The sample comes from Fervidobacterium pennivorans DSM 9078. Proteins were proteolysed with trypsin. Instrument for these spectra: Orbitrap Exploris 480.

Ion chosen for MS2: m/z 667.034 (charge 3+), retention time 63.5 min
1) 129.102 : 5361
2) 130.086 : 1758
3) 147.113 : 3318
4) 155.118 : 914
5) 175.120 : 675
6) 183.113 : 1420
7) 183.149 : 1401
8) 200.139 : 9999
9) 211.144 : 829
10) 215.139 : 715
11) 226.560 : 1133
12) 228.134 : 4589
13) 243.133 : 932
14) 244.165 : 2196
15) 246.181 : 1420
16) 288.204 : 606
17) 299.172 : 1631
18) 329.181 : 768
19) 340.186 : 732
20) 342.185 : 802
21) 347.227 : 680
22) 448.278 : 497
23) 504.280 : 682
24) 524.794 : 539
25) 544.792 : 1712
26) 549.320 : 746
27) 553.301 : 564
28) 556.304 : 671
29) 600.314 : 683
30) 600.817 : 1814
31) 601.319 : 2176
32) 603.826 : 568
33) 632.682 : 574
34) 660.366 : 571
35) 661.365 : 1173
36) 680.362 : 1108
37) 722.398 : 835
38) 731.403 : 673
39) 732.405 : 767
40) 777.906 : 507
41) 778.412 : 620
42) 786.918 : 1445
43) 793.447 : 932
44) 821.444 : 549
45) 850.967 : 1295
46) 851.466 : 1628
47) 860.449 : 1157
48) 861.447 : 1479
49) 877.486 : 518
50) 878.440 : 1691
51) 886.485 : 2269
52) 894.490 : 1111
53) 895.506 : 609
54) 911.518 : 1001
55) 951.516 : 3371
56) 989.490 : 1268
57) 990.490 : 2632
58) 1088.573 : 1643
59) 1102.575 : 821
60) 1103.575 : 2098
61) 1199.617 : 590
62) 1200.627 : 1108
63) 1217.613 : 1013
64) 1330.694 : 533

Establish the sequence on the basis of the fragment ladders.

At charge 3+, a precursor m/z of 667.034 gives a neutral mass of 1998.080 Da.

In the y series, reading runs from the C-terminus and begins at water plus a proton (19.018):
y1 147.113: +128.095 = K
y2 246.181: +99.068 = V
y3 347.227: +101.046 = T
y4 448.278: +101.051 = T
y5 549.320: +101.042 = T
y6 680.362: +131.042 = M
y7 793.447: +113.085 = L/I
y8 894.490: +101.043 = T
y9 951.516: +57.026 = G
y10 1088.573: +137.057 = H
y11 1217.613: +129.040 = E
y12 1330.694: +113.081 = L/I
Going from the last y ion to the whole peptide (MH+): 668.39 = residues not identified by this step

Here is the b series, read from the N-terminus and starting from a proton (1.007):
b2 228.134: +227.127 = a mass that would fit A + R, or L/I + N, or Q + V
b3 299.172: +71.038 = A
b5 556.304: +257.132 = a mass that would fit A + W, or E + K, or R + T
b(n) 911.518: +355.214 = residues not identified by this step

Given the precursor mass, the b ion at 556.304 and the y ion at 1330.694 break bonds that are 113.10 apart: L/I

Reading, N- to C-terminus: {227.127}A{257.132}LLEHGTLMTTTVK (unresolved stretches are given as masses). L stands for leucine or isoleucine, which have the same mass.

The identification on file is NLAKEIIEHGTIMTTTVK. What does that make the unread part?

Gap 227.127 -> NL (227.127)
Gap 257.132 -> KE (257.138)
The whole peptide comes to 1998.082 Da, against 1998.080 measured.

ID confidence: 0.99
Fragment annotation:
| m/z | ion |
|---|---|
| 129.102 | y1-H2O |
| 130.086 | y1-NH3 |
| 147.113 | y1 |
| 200.139 | a2 |
| 215.139 | int(TI) |
| 228.134 | b2 |
| 243.133 | int(EI) |
| 246.181 | y2 |
| 299.172 | b3 |
| 329.181 | int(AKE) |
| 347.227 | y3 |
| 448.278 | y4 |
| 524.794 | b9^2 |
| 544.792 | y10^2 |
| 549.320 | y5 |
| 553.301 | b10^2 |
| 556.304 | b5 |
| 600.314 | y11-H2O^2 |
| 603.826 | b11^2 |
| 660.366 | b12^2 |
| 661.365 | parent-NH3^3 |
| 680.362 | y6 |
| 722.398 | y13^2 |
| 777.906 | y14-H2O^2 |
| 778.412 | y14-NH3^2 |
| 786.918 | y14^2 |
| 793.447 | y7 |
| 850.967 | y15^2 |
| 851.466 | y15^2+i |
| 886.485 | y16^2 |
| 894.490 | y8 |
| 911.518 | b8 |
| 951.516 | y9 |
| 1088.573 | y10 |
| 1199.617 | y11-H2O |
| 1217.613 | y11 |
| 1330.694 | y12 |
Probable second peptide in the scan: MPLEENISELR [z=2] - y1 175.120, y2 288.204, b3 342.185, y4 504.280, y6 731.403, y7 860.449, y8 989.490, y9 1102.575